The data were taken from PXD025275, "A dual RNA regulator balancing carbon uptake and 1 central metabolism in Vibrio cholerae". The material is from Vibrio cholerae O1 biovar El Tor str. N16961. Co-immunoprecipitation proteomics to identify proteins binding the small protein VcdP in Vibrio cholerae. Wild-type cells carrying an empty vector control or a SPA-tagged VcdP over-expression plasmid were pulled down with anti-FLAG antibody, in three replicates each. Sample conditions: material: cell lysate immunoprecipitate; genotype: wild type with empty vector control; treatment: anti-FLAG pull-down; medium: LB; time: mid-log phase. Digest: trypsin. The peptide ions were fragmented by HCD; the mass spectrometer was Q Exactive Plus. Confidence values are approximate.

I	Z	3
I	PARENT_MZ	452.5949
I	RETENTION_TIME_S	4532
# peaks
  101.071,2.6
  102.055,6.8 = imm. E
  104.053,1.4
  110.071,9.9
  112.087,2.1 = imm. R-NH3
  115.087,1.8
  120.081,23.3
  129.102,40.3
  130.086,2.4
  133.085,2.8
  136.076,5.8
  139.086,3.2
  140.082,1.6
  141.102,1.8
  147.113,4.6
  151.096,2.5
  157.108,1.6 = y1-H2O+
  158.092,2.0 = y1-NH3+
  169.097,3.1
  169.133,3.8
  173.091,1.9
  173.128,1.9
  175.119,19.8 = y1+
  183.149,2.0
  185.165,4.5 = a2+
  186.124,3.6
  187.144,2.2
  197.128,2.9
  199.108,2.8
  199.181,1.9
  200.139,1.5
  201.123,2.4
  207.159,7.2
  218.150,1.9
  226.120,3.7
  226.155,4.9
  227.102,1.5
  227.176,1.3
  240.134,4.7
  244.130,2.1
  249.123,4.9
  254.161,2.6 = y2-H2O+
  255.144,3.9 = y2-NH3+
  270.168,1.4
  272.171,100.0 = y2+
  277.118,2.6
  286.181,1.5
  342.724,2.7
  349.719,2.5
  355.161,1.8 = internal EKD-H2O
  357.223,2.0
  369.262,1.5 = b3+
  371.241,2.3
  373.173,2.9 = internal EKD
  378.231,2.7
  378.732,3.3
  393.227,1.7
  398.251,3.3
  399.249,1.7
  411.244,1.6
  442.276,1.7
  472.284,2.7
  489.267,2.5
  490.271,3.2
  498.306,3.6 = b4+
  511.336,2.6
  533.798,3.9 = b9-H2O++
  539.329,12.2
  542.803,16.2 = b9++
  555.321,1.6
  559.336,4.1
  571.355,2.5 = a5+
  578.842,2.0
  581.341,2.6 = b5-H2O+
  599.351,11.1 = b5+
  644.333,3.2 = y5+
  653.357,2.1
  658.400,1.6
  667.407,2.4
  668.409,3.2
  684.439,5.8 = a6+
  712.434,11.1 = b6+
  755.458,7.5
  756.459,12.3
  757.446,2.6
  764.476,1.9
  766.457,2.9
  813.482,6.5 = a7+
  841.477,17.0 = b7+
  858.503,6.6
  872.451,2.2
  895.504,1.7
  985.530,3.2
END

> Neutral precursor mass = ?
The calculation (m/z − 1.00728) × 3 returns 1354.763 Da.

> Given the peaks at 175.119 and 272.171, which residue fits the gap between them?
The separation is 97.052, consistent with proline (P) at residue mass 97.053.

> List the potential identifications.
{"VLRETLEKDPR": "99%"}

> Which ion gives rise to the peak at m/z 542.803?
m/z 542.803 is identified as b9++, representing the first 9 residues (VLRETLEKD), charge 2+.

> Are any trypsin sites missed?
Missed cleavage count: 2; located after R3 and K8.

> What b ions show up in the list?
b3, b4, b5, b6, b7 and b9.

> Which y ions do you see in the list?
y1, y2 and y5.